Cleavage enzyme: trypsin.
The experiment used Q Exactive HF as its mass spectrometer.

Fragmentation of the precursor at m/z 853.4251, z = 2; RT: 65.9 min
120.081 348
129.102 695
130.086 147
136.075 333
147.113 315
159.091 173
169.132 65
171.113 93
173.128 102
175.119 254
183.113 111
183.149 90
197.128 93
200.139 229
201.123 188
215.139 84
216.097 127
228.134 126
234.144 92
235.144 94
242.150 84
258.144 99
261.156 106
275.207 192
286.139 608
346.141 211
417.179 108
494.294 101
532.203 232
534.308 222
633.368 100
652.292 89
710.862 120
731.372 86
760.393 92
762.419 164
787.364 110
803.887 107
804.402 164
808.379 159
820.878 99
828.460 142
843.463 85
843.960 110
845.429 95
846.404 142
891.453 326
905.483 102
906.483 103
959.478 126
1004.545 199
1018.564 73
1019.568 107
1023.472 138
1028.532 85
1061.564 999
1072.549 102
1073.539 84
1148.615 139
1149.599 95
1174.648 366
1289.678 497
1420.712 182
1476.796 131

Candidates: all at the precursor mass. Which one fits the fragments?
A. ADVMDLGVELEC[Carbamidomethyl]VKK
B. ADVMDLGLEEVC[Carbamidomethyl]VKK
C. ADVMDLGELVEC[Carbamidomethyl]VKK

B

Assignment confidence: 0.99
Ion assignments: 129.102 y1-H2O, 130.086 y1-NH3, 147.113 y1, 171.113 int. LG, 258.144 a3, 275.207 y2, 286.139 b3, 346.141 int. DVM, 417.179 b4, 532.203 b5, 534.308 y4, 633.368 y5, 710.862 y12^2, 760.393 y13^2, 762.419 y6, 891.453 y7, 1004.545 y8, 1061.564 y9, 1174.648 y10, 1289.678 y11, 1420.712 y12